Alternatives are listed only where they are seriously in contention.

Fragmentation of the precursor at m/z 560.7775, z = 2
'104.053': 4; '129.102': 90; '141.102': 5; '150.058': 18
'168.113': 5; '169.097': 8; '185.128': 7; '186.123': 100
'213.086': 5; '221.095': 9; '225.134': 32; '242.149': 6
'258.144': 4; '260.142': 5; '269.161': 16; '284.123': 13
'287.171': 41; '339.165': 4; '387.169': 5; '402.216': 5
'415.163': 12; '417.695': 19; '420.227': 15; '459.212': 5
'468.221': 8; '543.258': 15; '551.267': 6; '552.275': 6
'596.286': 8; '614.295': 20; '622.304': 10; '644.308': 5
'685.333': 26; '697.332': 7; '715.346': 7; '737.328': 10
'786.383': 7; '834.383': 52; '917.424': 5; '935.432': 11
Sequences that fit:
#1 GKTPDAMKAAM, probability 0.99
Modifications: none
Matched intensity: 66%
Cleavages seen: 8 of 10
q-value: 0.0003
Taxon: Homo sapiens
Precursor neutral mass: 1119.540 Da
Peptide ends: one end was not made by the enzyme
Stretches of unproven order: G1-K2, K8-A9
Marked peaks: immonium M (104.053), y1 (150.058), b2-18 (168.113), b2-17 (169.097), b2 (186.123), PD internal (213.086), y2 (221.095), MK internal (260.142), b3-18 (269.161), PDA internal (284.123), b3 (287.171), y4-18 (402.216), PDAM internal (415.163), y8^2 (417.695), y4 (420.227), y9-18^2 (459.212), y9^2 (468.221), PDAMK internal (543.258), y5 (551.267), PDAMKA internal (614.295), y6 (622.304), y7 (737.328), y8 (834.383), y9-18 (917.424), y9 (935.432)

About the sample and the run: Source organism: Homo sapiens. Sarkosyl-insoluble filaments, HFIP disassembly, urea, reduction/alkylation, chymotrypsin digestion, STAGE-tip fractionation (5-60% MeCN), nanoLC C18, Q Exactive Plus, DDA top15. Sample details: material: prefrontal cortex, sarkosyl-insoluble filament extract; clinical group: FTLD-TDP type C; extract: sarkosyl-insoluble, chymotrypsin digest; fraction: 1. Cleaved with chymotrypsin. Note that the data were acquired on Q Exactive Plus with HCD fragmentation.